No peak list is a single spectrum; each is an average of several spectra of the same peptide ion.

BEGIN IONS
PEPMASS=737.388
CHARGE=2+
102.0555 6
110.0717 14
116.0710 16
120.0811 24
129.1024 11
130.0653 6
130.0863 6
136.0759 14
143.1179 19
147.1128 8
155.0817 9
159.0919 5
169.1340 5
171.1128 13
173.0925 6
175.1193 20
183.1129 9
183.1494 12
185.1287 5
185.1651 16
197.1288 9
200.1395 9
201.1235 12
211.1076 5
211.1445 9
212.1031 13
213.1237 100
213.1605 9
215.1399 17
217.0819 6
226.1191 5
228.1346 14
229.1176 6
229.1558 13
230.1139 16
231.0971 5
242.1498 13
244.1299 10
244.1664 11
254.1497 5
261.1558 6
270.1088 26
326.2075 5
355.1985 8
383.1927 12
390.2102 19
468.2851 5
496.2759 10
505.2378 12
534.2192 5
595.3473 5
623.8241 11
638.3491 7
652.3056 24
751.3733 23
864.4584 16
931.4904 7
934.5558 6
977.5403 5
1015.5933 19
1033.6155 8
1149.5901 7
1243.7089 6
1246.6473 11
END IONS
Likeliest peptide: LNPGDLLVFN[Deamidated]NTR, 98%
Modifications: deamidation on N10; Elemental formula: C65H104N18O21; Calculated mass: 1472.7623 Da; Protein match: S-adenosylmethionine:tRNA ribosyltransferase-isomerase (queA, P0A7F9); Organism: Escherichia coli
Peak identities:
- 175.1193: y1
- 390.2102: y3
- 505.2378: y4
- 652.3056: y5
- 751.3733: y6
- 864.4584: y7
- 977.5403: y8
- 1149.5901: y10
- 1246.6473: y11
- 623.8241: y11++
- 228.1346: b2
- 211.1076: b2-NH3
- 200.1395: a2
- 270.1088: int. PGD
- 383.1927: int. PGDL
- 496.2759: int. PGDLL
- 595.3473: int. PGDLLV
- 120.0811: imm F

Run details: Sample source (organism): Escherichia coli. Tandem mass spectra were obtained by HCD.